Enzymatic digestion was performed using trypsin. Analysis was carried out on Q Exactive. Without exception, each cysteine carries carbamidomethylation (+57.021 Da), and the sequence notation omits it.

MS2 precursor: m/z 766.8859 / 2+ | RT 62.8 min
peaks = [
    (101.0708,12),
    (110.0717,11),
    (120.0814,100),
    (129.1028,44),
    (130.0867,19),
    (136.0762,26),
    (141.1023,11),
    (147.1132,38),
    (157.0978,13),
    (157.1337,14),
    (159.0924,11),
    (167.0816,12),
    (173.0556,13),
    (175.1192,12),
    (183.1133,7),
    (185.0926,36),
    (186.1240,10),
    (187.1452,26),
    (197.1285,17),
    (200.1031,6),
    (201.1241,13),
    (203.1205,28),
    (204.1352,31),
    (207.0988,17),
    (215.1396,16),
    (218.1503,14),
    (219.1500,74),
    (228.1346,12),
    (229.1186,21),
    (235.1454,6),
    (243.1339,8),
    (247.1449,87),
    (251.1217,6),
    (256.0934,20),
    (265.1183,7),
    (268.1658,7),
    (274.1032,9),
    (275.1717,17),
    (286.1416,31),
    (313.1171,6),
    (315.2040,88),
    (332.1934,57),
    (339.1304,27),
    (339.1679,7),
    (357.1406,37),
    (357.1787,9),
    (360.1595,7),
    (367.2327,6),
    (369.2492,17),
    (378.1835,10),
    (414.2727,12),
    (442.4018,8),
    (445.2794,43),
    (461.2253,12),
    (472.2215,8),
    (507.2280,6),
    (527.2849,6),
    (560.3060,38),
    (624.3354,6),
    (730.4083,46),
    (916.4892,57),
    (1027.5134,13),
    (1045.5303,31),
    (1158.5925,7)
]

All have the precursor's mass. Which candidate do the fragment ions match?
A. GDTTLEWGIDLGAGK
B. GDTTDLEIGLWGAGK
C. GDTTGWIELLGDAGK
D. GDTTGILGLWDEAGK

(A)
The matched b and y ions number 11 for A, 7 for B, 7 for C and 6 for D.

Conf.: 0.99
Assignments:
332.1934: y4+
916.4892: y9+
730.4083: y8+
129.1028: y1-H2O+
445.2794: y5+
147.1132: y1+
560.3060: y6+
357.1406: b4-H2O+
204.1352: y2+
286.1416: internal GID
1045.5303: y10+
256.0934: b3-H2O+
130.0867: y1-NH3+
275.1717: y3+
173.0556: b2+
1027.5134: y10-H2O+
159.0924: imm. W
186.1240: y2-H2O+
357.1787: internal DLGA
274.1032: b3+
472.2215: internal WGID